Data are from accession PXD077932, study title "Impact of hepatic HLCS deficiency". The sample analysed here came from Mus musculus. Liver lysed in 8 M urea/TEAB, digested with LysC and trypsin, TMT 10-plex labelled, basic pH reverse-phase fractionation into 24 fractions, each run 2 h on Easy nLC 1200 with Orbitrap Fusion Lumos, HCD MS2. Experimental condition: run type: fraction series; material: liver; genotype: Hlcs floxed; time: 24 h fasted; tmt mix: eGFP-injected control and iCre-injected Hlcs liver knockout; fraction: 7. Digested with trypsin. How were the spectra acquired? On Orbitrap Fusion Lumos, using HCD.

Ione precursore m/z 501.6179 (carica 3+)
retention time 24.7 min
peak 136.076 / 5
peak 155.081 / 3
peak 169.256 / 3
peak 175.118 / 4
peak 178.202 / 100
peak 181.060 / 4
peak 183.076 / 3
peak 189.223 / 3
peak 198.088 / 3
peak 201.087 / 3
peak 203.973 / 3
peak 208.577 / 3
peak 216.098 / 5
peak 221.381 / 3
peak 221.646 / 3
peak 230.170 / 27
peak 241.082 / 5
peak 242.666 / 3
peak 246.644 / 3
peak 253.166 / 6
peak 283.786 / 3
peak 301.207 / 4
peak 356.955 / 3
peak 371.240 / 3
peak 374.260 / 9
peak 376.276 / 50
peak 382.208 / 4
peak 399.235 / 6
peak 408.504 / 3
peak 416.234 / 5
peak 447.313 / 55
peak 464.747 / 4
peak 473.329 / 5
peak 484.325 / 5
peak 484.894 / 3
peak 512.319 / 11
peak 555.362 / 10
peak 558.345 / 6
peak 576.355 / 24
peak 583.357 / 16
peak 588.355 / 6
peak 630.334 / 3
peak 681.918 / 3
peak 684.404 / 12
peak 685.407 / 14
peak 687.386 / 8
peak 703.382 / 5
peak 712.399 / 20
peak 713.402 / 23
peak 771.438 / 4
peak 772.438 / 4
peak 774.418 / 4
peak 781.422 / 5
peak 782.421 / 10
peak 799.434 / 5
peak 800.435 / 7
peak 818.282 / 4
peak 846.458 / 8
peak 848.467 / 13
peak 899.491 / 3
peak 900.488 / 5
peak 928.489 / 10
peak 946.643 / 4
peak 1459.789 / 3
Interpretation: LREIAESQEAK(+229.16)
ID confidence: 0.99
Modified residues: a TMT 6/10/11-plex tag on K11
Molecular formula: C61[13C]4H112N17[15N]O22
Theoretical neutral mass: 1501.8303 Da
Mass error: +1.0 ppm
Share of listed intensity explained: 47%
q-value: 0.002
Measured neutral mass: 1501.832 Da
Order not fixed by the main ion series: L1-E3
Fragment ions: whole tag = 230.170, b2-NH3 = 253.166, a3 = 371.240, y1 = 376.276, b3-NH3 = 382.208, b3 = 399.235, y2 = 447.313, a4 = 484.325, b4 = 512.319, a5 = 555.362, y3-H2O = 558.345, y3 = 576.355, b5 = 583.357, a6 = 684.404, y4-NH3 = 687.386, b6 = 712.399, a7 = 771.438, y5-NH3 = 774.418, b7-H2O = 781.422, b7 = 799.434